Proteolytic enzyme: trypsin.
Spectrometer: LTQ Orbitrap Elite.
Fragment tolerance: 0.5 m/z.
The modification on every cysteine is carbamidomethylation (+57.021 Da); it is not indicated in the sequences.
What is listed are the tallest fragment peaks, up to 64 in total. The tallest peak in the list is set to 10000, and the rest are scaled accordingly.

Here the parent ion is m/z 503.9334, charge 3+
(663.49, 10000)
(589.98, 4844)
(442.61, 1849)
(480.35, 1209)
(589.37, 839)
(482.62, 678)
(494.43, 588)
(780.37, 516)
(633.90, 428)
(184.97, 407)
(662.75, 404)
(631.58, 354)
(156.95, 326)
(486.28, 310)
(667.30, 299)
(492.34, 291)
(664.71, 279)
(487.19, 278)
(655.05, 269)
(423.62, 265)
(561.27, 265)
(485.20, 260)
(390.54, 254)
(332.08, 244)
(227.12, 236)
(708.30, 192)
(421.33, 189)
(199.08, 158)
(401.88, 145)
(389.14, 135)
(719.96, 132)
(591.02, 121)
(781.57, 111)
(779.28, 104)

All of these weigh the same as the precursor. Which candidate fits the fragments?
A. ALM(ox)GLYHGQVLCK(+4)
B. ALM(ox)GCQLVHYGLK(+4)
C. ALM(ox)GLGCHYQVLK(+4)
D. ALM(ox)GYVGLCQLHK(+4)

Pick A, ALM(ox)GLYHGQVLCK(+4).

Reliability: 99%
Peak identities: 663.49 -> y11^2+; 589.98 -> y10^2+; 442.61 -> y11^3+; 480.35 -> y12^3+; 494.43 -> b9^2+; 184.97 -> b2; 561.27 -> y9^2+; 332.08 -> b3; 389.14 -> b4